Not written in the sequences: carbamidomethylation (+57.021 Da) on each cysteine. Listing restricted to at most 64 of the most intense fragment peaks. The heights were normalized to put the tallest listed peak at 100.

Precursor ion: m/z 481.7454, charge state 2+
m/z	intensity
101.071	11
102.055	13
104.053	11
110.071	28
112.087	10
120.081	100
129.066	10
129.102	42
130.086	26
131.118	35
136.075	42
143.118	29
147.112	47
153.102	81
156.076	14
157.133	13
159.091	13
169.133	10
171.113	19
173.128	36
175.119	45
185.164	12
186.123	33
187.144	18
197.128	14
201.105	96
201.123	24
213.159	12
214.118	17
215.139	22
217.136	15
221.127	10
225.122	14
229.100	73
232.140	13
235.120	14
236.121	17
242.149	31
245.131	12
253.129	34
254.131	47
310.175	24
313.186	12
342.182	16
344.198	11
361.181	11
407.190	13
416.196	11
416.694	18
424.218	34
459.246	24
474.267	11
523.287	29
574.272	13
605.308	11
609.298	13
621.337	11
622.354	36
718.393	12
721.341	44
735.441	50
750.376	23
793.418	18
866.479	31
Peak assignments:
y1 +R 175.12
y3 +FH 459.25
y4 +D 574.27
y5 +F 721.34
b2 +LQ 242.15
y6-H2O 2+ 416.20
y6-NH3 2+ 416.69
b2-NH3 225.12
imm. Q 101.07
imm. H 110.07
imm. R-NH3 112.09
imm. F 120.08
Ranked matches:
* LQFDFHR	95%
Monoisotopic mass: 961.4770 Da; Error: -0.8 ppm; Explained intensity: 21%; Observed mass: 961.476 Da

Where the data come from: In terms of species, the sample is from Arabidopsis thaliana. Recorded for this sample: material: anthers; time: flower stage 12-15; genotype: QQS overexpression (35S:QQS-Flag); extract: anti-FLAG immunoprecipitation. Enzyme: trypsin. Acquisition details: instrument LTQ, fragmentation HCD.